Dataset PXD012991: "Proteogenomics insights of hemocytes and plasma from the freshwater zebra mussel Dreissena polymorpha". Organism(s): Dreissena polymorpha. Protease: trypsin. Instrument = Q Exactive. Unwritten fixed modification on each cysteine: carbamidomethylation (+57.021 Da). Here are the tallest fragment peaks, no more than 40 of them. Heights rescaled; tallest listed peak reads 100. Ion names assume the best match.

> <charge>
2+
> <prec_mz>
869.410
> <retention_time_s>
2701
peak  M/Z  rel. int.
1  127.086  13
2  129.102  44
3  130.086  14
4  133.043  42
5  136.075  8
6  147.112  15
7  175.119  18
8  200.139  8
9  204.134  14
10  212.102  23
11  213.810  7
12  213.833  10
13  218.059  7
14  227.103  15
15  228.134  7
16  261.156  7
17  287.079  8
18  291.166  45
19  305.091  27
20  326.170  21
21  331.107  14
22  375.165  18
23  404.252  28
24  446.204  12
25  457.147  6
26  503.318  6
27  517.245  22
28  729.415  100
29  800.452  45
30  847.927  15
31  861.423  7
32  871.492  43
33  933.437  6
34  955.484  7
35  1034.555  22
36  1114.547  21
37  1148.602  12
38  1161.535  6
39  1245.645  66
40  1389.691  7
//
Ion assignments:
m/z 129.102: y1-H2O+
m/z 130.086: y1-NH3+
m/z 133.043: C(cam) immonium
m/z 136.075: Y immonium
m/z 147.112: y1+
m/z 204.134: y2+
m/z 212.102: internal PN
m/z 218.059: internal CG
m/z 227.103: internal PE
m/z 287.079: internal SCG-H2O
m/z 291.166: y3+
m/z 305.091: internal SCG
m/z 326.170: internal PEV
m/z 331.107: b3-H2O+
m/z 375.165: internal PNY
m/z 404.252: y4+
m/z 446.204: internal PNYA
m/z 503.318: y5+
m/z 729.415: y7+
m/z 800.452: y8+
m/z 871.492: y9+
m/z 1034.555: y10+
m/z 1148.602: y11+
m/z 1245.645: y12+
m/z 1389.691: y14+
What it could be:
1) TSCGSPNYAAPEVISGK: confident
Modifications: only the fixed ones; Elemental formula: C73H116N20O27S; Explained intensity: 81%; Backbone bonds with an ion: 12 of 16; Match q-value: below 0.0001; Protein match: non-specific serine/threonine protein kinase (DPMN_030480, A0A9D4LZ37); Organism: Dreissena polymorpha; Residues the ladder does not order: T1-C3, G4-S5, P11-E12